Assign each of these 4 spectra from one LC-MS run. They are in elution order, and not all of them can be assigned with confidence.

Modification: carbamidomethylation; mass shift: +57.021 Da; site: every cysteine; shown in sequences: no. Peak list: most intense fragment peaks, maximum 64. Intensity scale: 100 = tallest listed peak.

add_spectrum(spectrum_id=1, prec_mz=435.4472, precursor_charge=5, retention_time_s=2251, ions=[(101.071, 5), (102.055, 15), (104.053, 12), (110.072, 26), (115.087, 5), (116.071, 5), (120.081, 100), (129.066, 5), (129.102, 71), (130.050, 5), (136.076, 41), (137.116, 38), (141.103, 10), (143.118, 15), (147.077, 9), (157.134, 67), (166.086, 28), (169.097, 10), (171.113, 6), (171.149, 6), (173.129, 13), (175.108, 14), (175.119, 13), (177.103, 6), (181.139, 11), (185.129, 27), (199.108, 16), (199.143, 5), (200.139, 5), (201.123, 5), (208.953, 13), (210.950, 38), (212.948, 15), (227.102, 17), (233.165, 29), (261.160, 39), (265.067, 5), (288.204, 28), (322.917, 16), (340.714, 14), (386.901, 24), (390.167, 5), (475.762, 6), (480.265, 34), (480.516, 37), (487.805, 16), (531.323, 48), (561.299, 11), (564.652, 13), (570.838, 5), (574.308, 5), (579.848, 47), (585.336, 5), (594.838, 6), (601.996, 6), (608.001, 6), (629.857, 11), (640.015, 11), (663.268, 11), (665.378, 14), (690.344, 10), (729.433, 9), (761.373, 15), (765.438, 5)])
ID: ALAPEYAKAAGKLKAEGSEIR - 0.99
Peak assignments: 157.13 [a2]; 136.08 [immonium Y]; 288.20 [y2]; 185.13 [b2]; 761.37 [y7]; 102.06 [immonium E]; 665.38 [y13^2+]; 564.65 [y16^3+]; 175.12 [y1]; 640.02 [y18^3+]; 561.30 [y5]; 629.86 [y12^2+]; 690.34 [y6]; 729.43 [y14^2+]; 585.34 [y11-H2O^2+]; 390.17 [PEY internal]

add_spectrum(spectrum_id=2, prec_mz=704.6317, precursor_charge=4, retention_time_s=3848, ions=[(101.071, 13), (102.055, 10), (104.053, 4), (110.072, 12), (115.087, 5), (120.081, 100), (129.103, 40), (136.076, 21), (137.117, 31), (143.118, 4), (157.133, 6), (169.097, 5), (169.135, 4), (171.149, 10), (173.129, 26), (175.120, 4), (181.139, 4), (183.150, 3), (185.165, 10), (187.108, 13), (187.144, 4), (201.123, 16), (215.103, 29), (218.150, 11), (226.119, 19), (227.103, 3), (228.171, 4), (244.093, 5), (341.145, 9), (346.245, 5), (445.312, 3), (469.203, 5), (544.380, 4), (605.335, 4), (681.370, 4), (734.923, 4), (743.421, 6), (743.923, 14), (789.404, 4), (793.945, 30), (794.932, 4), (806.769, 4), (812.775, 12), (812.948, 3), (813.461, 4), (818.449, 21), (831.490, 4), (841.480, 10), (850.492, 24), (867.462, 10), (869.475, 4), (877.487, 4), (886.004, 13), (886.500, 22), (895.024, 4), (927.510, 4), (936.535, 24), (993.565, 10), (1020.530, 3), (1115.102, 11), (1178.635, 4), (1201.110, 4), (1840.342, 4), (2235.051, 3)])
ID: VDFPQDQLTALTGRIQEAGTEVVKAK selected as M+1 - 0.90
Peak assignments: 120.08 [immonium F]; 129.10 [y1-H2O]; 793.95 [y15^2+]; 215.10 [b2]; 850.49 [y16^2+]; 936.54 [y18^2+]; 886.50 [y17^2+ iso1]; 818.45 [y23^3+]; 226.12 [PQ internal]; 201.12 [y2-NH3]; 743.92 [y14^2+ iso1]; 886.00 [y17^2+]; 101.07 [immonium Q]; 187.11 [a2]; 218.15 [y2]; 102.06 [immonium E]; 841.48 [y16-H2O^2+]; 867.46 [y24^3+]; 341.15 [PQD internal]; 743.42 [y14^2+]; 346.25 [y3]; 244.09 [QD internal]; 469.20 [PQDQ internal]; 544.38 [y5]; 228.17 [VK internal]; 831.49 [y8]; 1178.64 [y22^2+]; 877.49 [y17-NH3^2+]; 445.31 [y4]

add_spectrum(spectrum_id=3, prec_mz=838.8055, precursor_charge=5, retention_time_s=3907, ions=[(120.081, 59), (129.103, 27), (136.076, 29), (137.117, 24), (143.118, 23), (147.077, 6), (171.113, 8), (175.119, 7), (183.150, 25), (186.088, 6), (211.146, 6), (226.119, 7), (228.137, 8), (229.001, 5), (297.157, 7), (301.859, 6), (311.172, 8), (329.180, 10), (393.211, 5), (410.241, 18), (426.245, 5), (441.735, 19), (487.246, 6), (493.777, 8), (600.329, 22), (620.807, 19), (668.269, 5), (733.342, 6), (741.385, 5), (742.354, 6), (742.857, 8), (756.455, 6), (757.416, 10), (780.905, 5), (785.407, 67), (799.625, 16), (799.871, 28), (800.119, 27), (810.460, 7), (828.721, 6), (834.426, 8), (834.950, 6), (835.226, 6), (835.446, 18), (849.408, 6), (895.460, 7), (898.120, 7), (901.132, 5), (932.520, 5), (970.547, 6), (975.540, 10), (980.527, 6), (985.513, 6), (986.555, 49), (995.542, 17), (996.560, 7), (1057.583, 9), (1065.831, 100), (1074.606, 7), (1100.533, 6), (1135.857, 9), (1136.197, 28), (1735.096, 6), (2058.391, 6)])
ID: RAMAGLGQPLPQEELDAMIREADVDQDGRVNYEEFAR - 0.90
Peak assignments: 1065.83 [y27^3+]; 785.41 [b8]; 120.08 [immonium F]; 136.08 [immonium Y]; 799.87 [y13^2+]; 1136.20 [y29^3+ iso1]; 183.15 [PL-CO internal]; 143.12 [GL-CO internal]; 600.33 [b6]; 441.74 [b9^2+]; 620.81 [y10^2+]; 995.54 [b10]; 329.18 [b7^2+]; 757.42 [a8]; 1135.86 [y29^3+]; 228.14 [GLG internal]; 742.86 [y12^2+ iso1]; 171.11 [GL internal]; 1074.61 [b11-H2O]; 226.12 [QP internal]; 175.12 [y1]; 186.09 [GQ internal]; 849.41 [y14^2+]; 742.35 [y12^2+]; 211.15 [PL internal]; 487.25 [b5]; 733.34 [y12-H2O^2+]; 828.72 [y21^3+]; 393.21 [b8^2+]

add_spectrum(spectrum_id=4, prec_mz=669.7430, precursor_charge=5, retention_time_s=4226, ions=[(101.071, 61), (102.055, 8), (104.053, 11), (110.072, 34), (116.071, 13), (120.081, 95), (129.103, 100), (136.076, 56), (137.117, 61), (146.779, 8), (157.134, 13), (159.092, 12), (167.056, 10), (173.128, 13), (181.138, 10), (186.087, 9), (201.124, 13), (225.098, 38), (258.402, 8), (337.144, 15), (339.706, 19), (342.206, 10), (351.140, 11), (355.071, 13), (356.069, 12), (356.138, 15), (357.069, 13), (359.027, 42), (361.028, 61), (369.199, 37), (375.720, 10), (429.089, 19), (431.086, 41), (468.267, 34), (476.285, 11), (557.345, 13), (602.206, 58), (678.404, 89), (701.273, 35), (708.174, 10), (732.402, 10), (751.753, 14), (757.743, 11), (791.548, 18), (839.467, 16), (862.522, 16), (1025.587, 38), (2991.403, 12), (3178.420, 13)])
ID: SHMMDVQGSTQ(+0.98)DSAIKDFVLKYALPLVGHR - 0.35; else SHMMDVQGSTQDSAIKDFVLKYALPLVGHR selected as M+1 - 0.35; else SHMMDVQ(+0.98)GSTQDSAIKDFVLKYALPLVGHR - 0.20
Peak assignments, taking the likeliest candidate: 120.08 [immonium F]; 678.40 [y6]; 101.07 [immonium Q]; 602.21 [b5]; 136.08 [immonium Y]; 225.10 [b2]; 1025.59 [y9]; 369.20 [y3]; 701.27 [b6]; 110.07 [immonium H]; 468.27 [y4]; 339.71 [y6^2+]; 862.52 [y8]; 356.14 [b3]; 104.05 [immonium M]; 351.14 [b6^2+]; 476.29 [LKYA internal]; 186.09 [QG internal]

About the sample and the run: Sample from Homo sapiens. The study combines limited proteolysis with SILAC to find proteins whose conformation differs between the non-tumorigenic breast epithelial cell line MCF-10A and the breast cancer cell line MCF-7. Lysates from the two labelled cell lines were mixed and digested either with proteinase K then trypsin, or with trypsin alone. MCF-7 versus MCF-7 mixes served as a null control. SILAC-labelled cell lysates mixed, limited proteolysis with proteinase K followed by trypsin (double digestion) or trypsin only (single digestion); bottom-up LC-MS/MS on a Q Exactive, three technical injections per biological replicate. Experimental condition: strain: MCF-7; material: cell lysate; method: SILAC, Q Exactive; silac pair: MCF-7 vs MCF-7 control. Digested with trypsin. The technique used to fragment the peptides was HCD.